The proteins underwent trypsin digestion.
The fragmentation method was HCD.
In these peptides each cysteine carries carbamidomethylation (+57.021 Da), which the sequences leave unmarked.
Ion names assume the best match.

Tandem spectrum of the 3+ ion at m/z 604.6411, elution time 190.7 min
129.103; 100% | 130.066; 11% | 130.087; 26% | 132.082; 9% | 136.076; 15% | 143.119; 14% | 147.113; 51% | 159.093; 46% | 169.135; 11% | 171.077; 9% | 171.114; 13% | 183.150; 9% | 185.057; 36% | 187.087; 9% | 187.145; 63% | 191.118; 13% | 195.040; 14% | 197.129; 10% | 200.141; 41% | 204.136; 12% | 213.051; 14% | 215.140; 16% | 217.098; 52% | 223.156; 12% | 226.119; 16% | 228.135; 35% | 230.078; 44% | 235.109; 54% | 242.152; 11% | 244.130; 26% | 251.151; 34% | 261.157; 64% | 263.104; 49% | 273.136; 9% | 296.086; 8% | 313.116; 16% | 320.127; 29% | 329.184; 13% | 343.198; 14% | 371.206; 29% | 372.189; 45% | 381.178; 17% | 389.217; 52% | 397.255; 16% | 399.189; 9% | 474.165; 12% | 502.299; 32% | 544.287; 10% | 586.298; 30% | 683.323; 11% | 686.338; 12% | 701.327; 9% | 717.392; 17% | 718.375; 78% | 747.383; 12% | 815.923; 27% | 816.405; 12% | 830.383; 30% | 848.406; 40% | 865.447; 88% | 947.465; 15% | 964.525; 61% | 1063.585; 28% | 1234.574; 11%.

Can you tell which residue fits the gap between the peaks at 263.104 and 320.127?
Between the peaks lies a gap of 57.023, matching glycine (G), for which the residue mass is 57.021.

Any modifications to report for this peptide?
The answer is yes: deamidation on N10.

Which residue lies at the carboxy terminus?
Lysine, written K.

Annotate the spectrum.
147.113	y1+ +K
204.136	y2+ +G
261.157	y3+ +G
389.217	y4+ +Q
502.299	y5+ +L
718.375	y7+ +N[Deamidated]T
865.447	y8+ +F
964.525	y9+ +V
1063.585	y10+ +V
263.104	b2+ +FD
320.127	b3+ +G
848.406	b7+
947.465	b8+ +V
129.103	y1-H2O+
130.087	y1-NH3+
244.130	y3-NH3+
371.206	y4-H2O+
372.189	y4-NH3+
830.383	b7-H2O+
235.109	a2+
187.145	int(TL-CO)
197.129	int(TL-H2O)
215.140	int(TL)
242.152	int(LQ)
343.198	int(DKV)
474.165	int(DGWD)
159.093	immonium W

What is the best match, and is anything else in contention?
FDGWDKVVFN[Deamidated]TLQGGK
P(correct): 99%